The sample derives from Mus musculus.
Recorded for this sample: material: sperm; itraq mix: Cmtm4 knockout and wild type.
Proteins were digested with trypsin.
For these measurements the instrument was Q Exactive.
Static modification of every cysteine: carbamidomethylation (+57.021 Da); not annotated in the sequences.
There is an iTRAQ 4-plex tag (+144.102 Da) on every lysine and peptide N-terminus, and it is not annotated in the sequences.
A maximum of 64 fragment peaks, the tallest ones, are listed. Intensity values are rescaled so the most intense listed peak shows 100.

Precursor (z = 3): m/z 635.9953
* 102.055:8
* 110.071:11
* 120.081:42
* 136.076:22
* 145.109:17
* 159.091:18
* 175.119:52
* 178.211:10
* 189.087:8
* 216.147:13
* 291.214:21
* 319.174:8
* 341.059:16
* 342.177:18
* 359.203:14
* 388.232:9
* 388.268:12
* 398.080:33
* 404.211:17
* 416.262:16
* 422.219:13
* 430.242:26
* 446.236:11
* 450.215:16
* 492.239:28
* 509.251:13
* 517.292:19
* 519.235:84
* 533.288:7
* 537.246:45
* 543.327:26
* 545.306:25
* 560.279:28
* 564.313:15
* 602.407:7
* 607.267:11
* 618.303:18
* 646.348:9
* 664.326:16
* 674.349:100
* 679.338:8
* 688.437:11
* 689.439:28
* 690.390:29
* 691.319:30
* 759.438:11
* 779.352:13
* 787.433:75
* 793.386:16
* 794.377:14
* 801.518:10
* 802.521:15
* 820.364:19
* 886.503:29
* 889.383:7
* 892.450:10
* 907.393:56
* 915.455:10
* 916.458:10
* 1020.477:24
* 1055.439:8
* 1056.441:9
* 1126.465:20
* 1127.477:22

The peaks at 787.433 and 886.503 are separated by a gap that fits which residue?
Delta = 99.070; match: valine (V) (residue mass 99.068).

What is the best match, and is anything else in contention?
- TGLEELVLSEMNSPSR [0.99]

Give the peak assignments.
674.35 = b5, 787.43 = b6, 907.39 = y8, 175.12 = y1, 691.32 = y6, 886.50 = b7, 560.28 = y5, 545.31 = b4, 1020.48 = y9, 820.36 = y7, 342.18 = y3-17, 145.11 = tag ion, 416.26 = b3, 359.20 = y3, 388.27 = a3, 446.24 = y4, 759.44 = a6, 102.06 = imm E, 889.38 = y8-18

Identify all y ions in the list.
y1, y3, y4, y5, y6, y7, y8 and y9.

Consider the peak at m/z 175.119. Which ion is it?
m/z 175.119 corresponds to y1, i.e. the last residue (R), charge 1+.